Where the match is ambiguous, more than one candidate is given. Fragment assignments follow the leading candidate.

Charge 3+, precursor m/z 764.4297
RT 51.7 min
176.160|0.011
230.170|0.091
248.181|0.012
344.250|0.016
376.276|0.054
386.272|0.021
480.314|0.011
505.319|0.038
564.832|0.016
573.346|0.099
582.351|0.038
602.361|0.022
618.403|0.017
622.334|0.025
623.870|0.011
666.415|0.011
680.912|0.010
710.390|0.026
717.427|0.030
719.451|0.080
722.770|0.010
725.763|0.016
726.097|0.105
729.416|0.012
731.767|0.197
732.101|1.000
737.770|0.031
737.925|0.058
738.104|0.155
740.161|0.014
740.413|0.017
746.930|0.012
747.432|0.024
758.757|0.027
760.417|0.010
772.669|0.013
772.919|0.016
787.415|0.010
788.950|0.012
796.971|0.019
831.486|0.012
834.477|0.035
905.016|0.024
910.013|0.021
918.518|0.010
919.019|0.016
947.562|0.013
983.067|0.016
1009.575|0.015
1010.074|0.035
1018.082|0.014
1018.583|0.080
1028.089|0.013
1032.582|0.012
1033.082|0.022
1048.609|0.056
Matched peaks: 376.28 y1+, 505.32 y2+, 618.40 y3+, 719.45 y4+, 834.48 y5+, 947.56 y6+, 1048.61 y7+, 386.27 b1+, 622.33 b6++, 602.36 b3-H3PO4+, 480.31 b4-H3PO4++, 573.35 b6-H3PO4++, 623.87 b7-H3PO4++, 737.93 b9-H3PO4++, 731.77 precursor-H3PO4+++, 758.76 precursor-NH3+++, 230.17 tag ion
Peptide: (tmt)-RFS(ph)K(tmt)ADTIDTIEK(tmt) (prob. 99%)
Modifications: a TMT 6/10/11-plex tag on the N-terminus, phosphorylation on S3, a TMT 6/10/11-plex tag on K4 and a TMT 6/10/11-plex tag on K13
Elemental formula: C90[13C]12H171N21[15N]3O32P
Theoretical neutral mass: 2290.2542 Da
Explained intensity: 31%
Backbone bonds with an ion: 8 of 12
Protein: Ubiquitin carboxyl-terminal hydrolase 15 (Usp15, Q8R5H1)
Position in protein: 151-163
Taxon: Mus musculus
Neutral mass: 2290.267 Da
Stretches of unproven order: F2-D6

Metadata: Organism of origin: Mus musculus. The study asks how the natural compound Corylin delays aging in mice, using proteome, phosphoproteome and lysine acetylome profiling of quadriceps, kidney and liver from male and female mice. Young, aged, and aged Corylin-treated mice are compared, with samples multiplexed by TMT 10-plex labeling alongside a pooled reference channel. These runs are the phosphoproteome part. Conditions of this sample: strain: C57BL/6J; material: quadriceps muscle; extract: TiO2 phosphopeptide enrichment (acetyl-lysine flow-through); sex: male; mixed groups: young, aged, aged + Corylin, pooled reference. Cleavage enzyme: trypsin. Mass spectrometer: Orbitrap Fusion Lumos.